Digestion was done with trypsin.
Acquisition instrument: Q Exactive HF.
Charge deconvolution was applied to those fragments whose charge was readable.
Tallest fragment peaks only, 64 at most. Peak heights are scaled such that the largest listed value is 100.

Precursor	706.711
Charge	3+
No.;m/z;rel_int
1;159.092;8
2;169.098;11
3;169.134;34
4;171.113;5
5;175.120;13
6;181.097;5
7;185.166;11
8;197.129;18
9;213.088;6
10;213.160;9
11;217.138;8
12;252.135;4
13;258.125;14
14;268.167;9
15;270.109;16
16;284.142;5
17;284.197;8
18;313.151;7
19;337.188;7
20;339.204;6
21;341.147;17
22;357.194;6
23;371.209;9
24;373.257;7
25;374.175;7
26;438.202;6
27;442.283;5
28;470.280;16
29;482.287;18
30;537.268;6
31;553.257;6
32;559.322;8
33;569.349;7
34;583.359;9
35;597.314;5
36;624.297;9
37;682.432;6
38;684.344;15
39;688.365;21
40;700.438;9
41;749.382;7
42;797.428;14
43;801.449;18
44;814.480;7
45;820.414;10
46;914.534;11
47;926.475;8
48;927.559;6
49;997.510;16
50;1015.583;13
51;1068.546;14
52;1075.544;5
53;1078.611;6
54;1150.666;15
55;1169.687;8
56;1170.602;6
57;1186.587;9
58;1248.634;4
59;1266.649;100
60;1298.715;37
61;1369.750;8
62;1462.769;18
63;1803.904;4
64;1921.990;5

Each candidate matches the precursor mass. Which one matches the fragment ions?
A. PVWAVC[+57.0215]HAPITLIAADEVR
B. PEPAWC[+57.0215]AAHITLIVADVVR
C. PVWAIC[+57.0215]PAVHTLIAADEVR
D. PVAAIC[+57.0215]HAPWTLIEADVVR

D fits best.

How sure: 99%
Assignments:
mz,ion
175.12,y1
373.26,y3
559.32,y5
688.37,y6
801.45,y7
914.53,y8
1015.58,y9
1298.72,y11
1369.75,y12
1921.99,y17
197.13,b2
268.17,b3
339.20,b4
749.38,b7
820.41,b8
1186.59,b11-H2O
169.13,a2
159.09,imm. W